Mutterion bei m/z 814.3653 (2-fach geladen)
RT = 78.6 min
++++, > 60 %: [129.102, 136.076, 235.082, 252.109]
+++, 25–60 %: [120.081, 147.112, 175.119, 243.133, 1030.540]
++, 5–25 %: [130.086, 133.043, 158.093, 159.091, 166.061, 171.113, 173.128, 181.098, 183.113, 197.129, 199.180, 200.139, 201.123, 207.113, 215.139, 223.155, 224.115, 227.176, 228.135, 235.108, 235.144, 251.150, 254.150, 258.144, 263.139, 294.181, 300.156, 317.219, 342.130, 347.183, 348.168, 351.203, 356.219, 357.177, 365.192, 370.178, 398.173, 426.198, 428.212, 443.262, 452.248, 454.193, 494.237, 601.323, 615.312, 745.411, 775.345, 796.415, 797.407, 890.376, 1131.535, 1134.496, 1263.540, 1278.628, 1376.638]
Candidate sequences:
1. NHIEMLDC(cam)YTGFK | confident, 99%
Formula: C71H106N18O22S2
Calculated mass: 1626.7170 Da
Explained intensity: 60%
Backbone bonds with an ion: 10 of 12
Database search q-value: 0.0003
Precursor neutral mass: 1626.716 Da
Order taken from the database: N1-H2, M5-L6
Ions assigned: y1 at 147.112; y2 at 294.181; y3 at 351.203; y4 at 452.248; y5 at 615.312; y6 at 775.345; y7 at 890.376; y9 at 1134.496; y10 at 1263.540; y11 at 1376.638; b2 at 252.109; b3 at 365.192; b4 at 494.237; y1-H2O at 129.102; y1-NH3 at 130.086; b2-NH3 at 235.082; b3-H2O at 347.183; b3-NH3 at 348.168; a2 at 224.115; int. IE-CO at 215.139; int. HI-CO at 223.155; int. IE at 243.133; int. HI at 251.150; imm. F at 120.081; imm. C(cam) at 133.043; imm. Y at 136.076

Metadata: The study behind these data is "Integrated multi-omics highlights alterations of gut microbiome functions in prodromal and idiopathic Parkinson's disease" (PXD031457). Multi-omics study (metagenomics, metatranscriptomics, metabolomics and metaproteomics) of fecal microbiomes from people with Parkinson's disease, people with idiopathic REM sleep behaviour disorder (a prodrome of Parkinson's disease) and healthy controls. These runs are label-free metaproteomics of stool samples, aimed at functional differences of the gut microbiome between the groups. Sample conditions: organism: human gut metagenome; material: feces. Proteolysis was carried out with trypsin. Run on Q Exactive HF.